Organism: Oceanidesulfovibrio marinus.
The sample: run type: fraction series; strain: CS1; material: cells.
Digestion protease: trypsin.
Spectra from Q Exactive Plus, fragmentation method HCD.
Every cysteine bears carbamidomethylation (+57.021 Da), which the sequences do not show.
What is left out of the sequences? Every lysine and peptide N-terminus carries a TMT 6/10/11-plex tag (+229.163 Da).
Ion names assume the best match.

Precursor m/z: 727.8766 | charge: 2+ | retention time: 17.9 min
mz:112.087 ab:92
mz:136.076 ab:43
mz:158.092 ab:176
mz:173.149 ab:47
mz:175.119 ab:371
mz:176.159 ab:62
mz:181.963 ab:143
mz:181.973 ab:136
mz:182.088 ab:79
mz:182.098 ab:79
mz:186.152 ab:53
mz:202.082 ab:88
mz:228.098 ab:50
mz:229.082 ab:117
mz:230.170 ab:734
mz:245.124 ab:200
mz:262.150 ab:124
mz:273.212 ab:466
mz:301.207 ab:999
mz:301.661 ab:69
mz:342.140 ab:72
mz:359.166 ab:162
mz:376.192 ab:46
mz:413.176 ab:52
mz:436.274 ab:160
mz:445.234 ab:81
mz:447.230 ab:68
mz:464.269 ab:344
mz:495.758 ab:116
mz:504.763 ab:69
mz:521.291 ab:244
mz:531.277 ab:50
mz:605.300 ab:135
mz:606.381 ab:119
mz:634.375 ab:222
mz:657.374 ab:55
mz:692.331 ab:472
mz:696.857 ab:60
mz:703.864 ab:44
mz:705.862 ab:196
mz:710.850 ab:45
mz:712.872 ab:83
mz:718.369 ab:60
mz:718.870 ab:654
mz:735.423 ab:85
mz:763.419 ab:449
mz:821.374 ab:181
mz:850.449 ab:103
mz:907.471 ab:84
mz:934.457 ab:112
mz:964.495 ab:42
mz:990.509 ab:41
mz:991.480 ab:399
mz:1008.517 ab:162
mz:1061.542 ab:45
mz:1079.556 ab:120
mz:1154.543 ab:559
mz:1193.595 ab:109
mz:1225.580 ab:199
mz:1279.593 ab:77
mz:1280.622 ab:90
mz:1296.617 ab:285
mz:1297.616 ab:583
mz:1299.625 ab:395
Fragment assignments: 175.119 (y1), 262.150 (y2), 376.192 (y3), 447.230 (y4), 605.300 (y6), 692.331 (y7), 821.374 (y8), 934.457 (y9), 991.480 (y10), 1154.543 (y11), 301.207 (b1), 464.269 (b2), 521.291 (b3), 634.375 (b4), 763.419 (b5), 850.449 (b6), 907.471 (b7), 1008.517 (b8), 1079.556 (b9), 1193.595 (b10), 1280.622 (b11), 158.092 (y1-NH3), 245.124 (y2-NH3), 359.166 (y3-NH3), 990.509 (b8-H2O), 1061.542 (b9-H2O), 273.212 (a1), 436.274 (a2), 606.381 (a4), 735.423 (a5), 718.870 (p-H2O(2+)), 202.082 (int(NS)), 112.087 (immonium R-NH3), 136.076 (immonium Y), 230.170 (cleaved tag)
Peptide: AYGLESGTANSR, 99%
Cleavages seen: 11 of 11
Stretches of unproven order: none